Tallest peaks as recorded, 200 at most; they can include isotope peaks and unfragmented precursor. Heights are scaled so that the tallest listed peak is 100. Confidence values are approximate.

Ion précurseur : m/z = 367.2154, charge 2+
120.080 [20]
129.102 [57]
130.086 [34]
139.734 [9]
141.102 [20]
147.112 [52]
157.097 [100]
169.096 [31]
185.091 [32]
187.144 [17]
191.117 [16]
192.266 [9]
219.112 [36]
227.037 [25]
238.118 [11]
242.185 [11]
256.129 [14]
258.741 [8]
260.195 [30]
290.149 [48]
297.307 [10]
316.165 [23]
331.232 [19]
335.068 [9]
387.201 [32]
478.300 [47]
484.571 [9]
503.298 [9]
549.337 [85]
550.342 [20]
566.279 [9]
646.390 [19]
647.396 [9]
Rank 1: SPAFALK
Probability correct: 99%
Precursor mass error: -1.1 ppm
Bond coverage: 6 of 6
From protein: Targeting protein for Xklp2 (TPX2, Q9ULW0)
Position in protein: 486-492
Taxon: Homo sapiens
Measured neutral mass: 732.416 Da
Stretches of unproven order: none
Assignments:
- imm. F, 120.080
- y1-H2O, 129.102
- y1-NH3, 130.086
- int(PA-CO), 141.102
- y1, 147.112
- a2, 157.097
- int(PA), 169.096
- b2, 185.091
- int(AF-CO), 191.117
- int(AF), 219.112
- b3-H2O, 238.118
- y2-H2O, 242.185
- b3, 256.129
- y2, 260.195
- int(AFA), 290.149
- int(PAF), 316.165
- y3, 331.232
- int(PAFA), 387.201
- y4, 478.300
- y5, 549.337
- y5 isotope, 550.342
- y6, 646.390
- y6 isotope, 647.396

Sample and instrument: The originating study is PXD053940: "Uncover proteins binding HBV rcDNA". This sample is of Homo sapiens origin. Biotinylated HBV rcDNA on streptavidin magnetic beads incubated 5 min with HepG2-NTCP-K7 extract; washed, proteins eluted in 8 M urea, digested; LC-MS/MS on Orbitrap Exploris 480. Experimental condition: strain: HepG2-NTCP-K7; material: cell extract; time: 5 min; extract: streptavidin bead pull-down, urea elution. For digestion, trypsin was used. Spectra were recorded on Orbitrap Exploris 480 using HCD fragmentation.